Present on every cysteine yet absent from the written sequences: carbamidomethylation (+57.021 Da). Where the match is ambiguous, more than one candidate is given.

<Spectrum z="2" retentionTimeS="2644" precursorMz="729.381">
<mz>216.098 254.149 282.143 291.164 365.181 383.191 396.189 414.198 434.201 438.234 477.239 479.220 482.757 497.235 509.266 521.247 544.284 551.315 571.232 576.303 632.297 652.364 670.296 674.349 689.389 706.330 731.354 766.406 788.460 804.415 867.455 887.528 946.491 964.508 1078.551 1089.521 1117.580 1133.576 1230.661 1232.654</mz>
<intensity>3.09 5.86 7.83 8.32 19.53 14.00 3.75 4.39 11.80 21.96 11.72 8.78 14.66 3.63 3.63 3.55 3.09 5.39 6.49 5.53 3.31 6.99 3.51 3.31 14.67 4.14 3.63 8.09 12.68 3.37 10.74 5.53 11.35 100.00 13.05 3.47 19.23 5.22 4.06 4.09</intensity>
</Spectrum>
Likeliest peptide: [Delta:H(2)C(2)]-NSIDDVVLVGGSTR, good
Theoretical neutral mass: 1456.7522 Da | Protein match: Heat shock 70 kDa protein 3 (HSP70-3, O65719) | Position in protein: 335-348 | Species: Arabidopsis thaliana | Neutral mass: 1456.747 Da | Order taken from the database: N1-S2, G10-R14
What each peak is: y5 at 477.239, b5 at 571.232, y6 at 576.303, b6 at 670.296, y7 at 689.389, y8 at 788.460, y9 at 887.528, y11 at 1117.580, y12 at 1230.661

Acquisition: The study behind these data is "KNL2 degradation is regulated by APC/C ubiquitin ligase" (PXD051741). organism=Arabidopsis thaliana. Conditions of this sample: extract: IgG bead affinity purification, in-gel tryptic digest. The digestion used trypsin. Measured on maXis.